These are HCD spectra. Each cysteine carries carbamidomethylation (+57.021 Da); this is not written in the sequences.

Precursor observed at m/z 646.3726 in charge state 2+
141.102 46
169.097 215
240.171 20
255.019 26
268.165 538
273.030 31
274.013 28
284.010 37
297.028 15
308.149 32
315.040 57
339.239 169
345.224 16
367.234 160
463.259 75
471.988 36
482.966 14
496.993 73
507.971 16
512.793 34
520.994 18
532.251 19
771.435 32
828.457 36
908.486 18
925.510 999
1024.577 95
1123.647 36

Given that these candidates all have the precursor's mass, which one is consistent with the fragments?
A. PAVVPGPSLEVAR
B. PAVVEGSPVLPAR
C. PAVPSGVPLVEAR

Option A: PAVVPGPSLEVAR. Matched ions (b and y): 11 for A, 8 for B and 5 for C.

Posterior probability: 99%
Interpreted peaks:
- a2, 141.102
- b2, 169.097
- a3, 240.171
- b3, 268.165
- a4, 339.239
- y3, 345.224
- b4, 367.234
- y9²⁺, 463.259
- y10²⁺, 512.793
- y7, 771.435
- y8, 828.457
- y9-NH3, 908.486
- y9, 925.510
- y10, 1024.577
- y11, 1123.647